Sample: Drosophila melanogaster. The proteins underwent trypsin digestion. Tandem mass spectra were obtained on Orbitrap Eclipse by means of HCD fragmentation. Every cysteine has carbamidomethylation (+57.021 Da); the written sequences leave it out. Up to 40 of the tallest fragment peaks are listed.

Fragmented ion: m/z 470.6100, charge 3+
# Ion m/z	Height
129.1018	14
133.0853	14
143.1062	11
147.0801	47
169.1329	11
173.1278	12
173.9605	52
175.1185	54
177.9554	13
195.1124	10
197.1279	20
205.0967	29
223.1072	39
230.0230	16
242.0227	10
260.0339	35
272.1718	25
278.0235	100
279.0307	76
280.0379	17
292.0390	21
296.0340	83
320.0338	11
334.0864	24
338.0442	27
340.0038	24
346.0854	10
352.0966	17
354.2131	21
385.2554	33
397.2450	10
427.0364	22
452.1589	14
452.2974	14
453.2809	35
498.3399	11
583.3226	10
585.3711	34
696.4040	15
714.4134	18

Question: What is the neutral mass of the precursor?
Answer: 1408.808 Da, where the mass equals 3 times (m/z − 1.00728).

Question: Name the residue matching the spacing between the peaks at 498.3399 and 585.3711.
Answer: The difference is 87.0312, which corresponds to serine (S), residue mass 87.0320.

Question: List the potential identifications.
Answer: WPVSLLESILPR
Confidence: confident, 99%
Alternatives: none close

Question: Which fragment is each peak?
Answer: 175.1185 y1+, 272.1718 y2+, 385.2554 y3+, 498.3399 y4+, 583.3226 b5+, 585.3711 y5+, 696.4040 b6+, 714.4134 y6+

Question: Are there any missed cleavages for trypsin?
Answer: No.

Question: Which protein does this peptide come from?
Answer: Glycogen phosphorylase (Glyp, Q9XTL9), residues 388 to 399.

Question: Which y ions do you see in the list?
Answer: y1, y2, y3, y4, y5 and y6.

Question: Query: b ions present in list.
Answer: b5 and b6.